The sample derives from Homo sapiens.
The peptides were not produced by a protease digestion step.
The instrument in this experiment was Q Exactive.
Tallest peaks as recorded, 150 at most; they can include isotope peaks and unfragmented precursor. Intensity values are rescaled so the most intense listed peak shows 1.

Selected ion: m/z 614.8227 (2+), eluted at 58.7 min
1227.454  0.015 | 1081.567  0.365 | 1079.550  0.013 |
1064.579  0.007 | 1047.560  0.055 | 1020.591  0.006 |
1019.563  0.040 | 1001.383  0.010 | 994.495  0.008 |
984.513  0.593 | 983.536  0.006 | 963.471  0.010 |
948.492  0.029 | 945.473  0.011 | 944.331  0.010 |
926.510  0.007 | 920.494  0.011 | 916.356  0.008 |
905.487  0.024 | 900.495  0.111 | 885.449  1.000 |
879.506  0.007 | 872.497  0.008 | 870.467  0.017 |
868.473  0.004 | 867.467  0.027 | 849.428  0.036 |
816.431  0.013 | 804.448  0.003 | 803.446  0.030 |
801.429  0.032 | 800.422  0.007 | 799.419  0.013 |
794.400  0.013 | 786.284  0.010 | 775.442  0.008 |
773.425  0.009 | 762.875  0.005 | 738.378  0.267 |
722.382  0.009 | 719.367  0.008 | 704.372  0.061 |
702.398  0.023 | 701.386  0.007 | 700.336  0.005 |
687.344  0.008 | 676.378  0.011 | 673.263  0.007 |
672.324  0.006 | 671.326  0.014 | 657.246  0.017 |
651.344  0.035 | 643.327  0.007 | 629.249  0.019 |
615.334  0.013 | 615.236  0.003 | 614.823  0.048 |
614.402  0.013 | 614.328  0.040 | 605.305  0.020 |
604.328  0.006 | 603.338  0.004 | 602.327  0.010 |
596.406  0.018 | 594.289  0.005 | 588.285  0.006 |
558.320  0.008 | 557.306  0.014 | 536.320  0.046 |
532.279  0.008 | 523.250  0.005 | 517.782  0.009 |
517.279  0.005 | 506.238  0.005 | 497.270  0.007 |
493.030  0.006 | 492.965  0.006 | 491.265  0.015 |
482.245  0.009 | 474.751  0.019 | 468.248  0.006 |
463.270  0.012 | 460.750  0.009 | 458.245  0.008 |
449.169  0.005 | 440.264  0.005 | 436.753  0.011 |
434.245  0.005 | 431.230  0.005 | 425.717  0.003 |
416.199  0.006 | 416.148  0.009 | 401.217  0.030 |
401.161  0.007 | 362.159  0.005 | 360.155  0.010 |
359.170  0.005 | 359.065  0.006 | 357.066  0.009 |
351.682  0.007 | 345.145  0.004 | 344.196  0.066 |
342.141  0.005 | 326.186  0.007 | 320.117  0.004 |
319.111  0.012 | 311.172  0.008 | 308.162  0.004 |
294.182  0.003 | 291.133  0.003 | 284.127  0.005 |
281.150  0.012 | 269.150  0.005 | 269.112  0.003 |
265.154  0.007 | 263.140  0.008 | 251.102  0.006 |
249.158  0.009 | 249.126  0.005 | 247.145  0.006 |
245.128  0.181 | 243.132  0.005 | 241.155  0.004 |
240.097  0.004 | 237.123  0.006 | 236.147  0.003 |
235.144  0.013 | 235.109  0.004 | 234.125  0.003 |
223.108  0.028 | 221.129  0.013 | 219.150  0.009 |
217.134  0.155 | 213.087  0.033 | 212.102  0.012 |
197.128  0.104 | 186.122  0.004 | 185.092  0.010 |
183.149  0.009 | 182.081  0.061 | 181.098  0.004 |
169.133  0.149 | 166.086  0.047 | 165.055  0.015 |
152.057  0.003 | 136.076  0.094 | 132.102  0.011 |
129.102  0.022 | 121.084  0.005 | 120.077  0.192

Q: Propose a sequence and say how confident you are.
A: FPVFSDRVVY [very strong]

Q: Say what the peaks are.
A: y1 = 182.08; y2 = 281.15; y4 = 536.32; y5 = 651.34; y6 = 738.38; y7 = 885.45; y8 = 984.51; y9 = 1081.57; b2 = 245.13; b3 = 344.20; b4 = 491.27; b7 = 849.43; b8 = 948.49; b8++ = 474.75; b9 = 1047.56; y2-H2O = 263.14; y9-H2O++ = 532.28; b3-H2O = 326.19; a2 = 217.13; a4 = 463.27; a8 = 920.49; a9 = 1019.56; precursor++ = 614.82; int. PV-CO = 169.13; int. PV = 197.13; int. VF-CO = 219.15; int. FS = 235.11; int. VF = 247.15; int. SDR = 359.17; int. PVFS = 431.23; int. FSDR = 506.24; Imm-Y = 136.08